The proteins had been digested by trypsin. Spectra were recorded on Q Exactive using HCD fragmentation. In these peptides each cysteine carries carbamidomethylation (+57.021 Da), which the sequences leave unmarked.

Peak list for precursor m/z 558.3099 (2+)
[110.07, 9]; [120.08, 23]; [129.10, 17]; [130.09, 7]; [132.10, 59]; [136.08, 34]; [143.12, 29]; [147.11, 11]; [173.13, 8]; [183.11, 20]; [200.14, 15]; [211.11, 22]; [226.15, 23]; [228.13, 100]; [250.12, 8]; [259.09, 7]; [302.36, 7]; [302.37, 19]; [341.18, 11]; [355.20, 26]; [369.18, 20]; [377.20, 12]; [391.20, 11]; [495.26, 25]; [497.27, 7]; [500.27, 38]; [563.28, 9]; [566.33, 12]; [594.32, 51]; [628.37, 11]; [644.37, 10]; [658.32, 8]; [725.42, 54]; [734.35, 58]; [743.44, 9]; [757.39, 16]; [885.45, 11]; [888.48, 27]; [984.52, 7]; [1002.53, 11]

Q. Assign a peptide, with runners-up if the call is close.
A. INYPKPDGVL
Confidence in the match: secure

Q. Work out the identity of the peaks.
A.
m/z 132.10: y1 +L
m/z 500.27: y5
m/z 628.37: y6 +K
m/z 725.42: y7 +P
m/z 888.48: y8 +Y
m/z 1002.53: y9 +N
m/z 228.13: b2 +IN
m/z 391.20: b3 +Y
m/z 885.45: b8
m/z 984.52: b9 +V
m/z 211.11: b2-NH3
m/z 200.14: a2
m/z 226.15: int. PK
m/z 341.18: int. KPD
m/z 369.18: int. PDGV
m/z 495.26: int. PKPDG
m/z 594.32: int. PKPDGV
m/z 136.08: Imm-Y